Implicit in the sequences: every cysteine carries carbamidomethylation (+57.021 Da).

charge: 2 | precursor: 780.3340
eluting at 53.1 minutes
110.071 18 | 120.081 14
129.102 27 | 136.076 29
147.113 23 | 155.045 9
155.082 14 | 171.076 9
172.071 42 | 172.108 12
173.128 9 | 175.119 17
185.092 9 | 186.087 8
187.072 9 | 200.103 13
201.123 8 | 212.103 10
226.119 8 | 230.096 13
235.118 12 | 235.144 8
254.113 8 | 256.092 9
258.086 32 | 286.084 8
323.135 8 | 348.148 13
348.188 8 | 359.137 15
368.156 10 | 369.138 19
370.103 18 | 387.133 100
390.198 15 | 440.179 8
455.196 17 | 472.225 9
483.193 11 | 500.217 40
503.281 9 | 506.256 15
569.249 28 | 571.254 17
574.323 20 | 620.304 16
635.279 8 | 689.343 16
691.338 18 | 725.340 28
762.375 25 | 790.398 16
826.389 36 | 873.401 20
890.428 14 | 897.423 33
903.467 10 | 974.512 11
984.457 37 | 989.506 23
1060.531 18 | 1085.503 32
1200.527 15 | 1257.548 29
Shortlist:
1. GNMGDTSATGVCFSR - 99%
Formula: C61H98N20O24S2; Error: +1.9 ppm; Bonds covered: 10 of 14; Termini: one end was not made by the enzyme
Peak assignments: F immonium = 120.081, b2-NH3 = 155.045, b2 = 172.071, y1 = 175.119, b3-NH3 = 286.084, y4 = 569.249, y6 = 725.340, y7 = 826.389, y8 = 897.423, y9 = 984.457, y10 = 1085.503, y11 = 1200.527, y12 = 1257.548

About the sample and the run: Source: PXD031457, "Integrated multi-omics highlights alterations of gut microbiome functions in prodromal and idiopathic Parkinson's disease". The sample: organism: human gut metagenome; material: feces. Enzyme: trypsin. Instrument = Q Exactive HF.